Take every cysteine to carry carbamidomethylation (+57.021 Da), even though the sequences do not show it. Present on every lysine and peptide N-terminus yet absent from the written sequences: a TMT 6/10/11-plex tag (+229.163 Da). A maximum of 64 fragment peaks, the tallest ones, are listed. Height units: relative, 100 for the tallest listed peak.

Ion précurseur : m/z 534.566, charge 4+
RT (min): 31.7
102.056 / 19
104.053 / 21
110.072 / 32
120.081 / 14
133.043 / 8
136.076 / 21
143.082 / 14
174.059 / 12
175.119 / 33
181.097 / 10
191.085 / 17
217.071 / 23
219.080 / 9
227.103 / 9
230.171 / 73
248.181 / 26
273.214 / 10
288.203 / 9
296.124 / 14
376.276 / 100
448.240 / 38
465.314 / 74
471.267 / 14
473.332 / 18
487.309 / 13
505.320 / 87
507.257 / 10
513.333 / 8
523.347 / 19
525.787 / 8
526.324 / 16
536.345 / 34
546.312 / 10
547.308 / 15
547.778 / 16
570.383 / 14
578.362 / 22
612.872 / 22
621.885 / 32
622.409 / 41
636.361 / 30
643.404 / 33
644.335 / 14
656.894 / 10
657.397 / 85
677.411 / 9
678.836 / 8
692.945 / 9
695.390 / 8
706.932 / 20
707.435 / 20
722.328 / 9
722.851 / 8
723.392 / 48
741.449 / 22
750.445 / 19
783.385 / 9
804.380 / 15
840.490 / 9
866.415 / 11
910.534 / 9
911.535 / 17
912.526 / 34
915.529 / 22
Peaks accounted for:
376.276 → y_1
505.320 → y_2
657.397 → b_8 2+
465.314 → b_4 2+
230.171 → whole tag
723.392 → y_4
636.361 → y_3
578.362 → b_6 2+
741.449 → b_10-H2O 2+
612.872 → b_7-H2O 2+
104.053 → imm. M
707.435 → b_9 2+ iso1
706.932 → b_9 2+
102.056 → imm. E
750.445 → b_10 2+
191.085 → int SM-CO
487.309 → y_2-H2O
227.103 → int PE
219.080 → int SM
Call: TLQKPESAVSMEK - 99%
Modified residues: only the fixed ones
Elemental formula: C85[13C]12H166N19[15N]3O28S
Monoisotopic mass: 2134.2276 Da
Explained intensity: 48%
Cleavages seen: 7 of 12
Precursor neutral mass: 2134.235 Da

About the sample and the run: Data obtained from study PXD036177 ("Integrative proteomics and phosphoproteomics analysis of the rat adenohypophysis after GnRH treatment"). Derived from Rattus norvegicus. Recorded for this sample: material: adenohypophysis; multiplexed conditions: negative control and GnRH (gonadorelin) treated. Proteolytic enzyme: trypsin. Tandem mass spectra were obtained on Q Exactive HF by means of HCD fragmentation.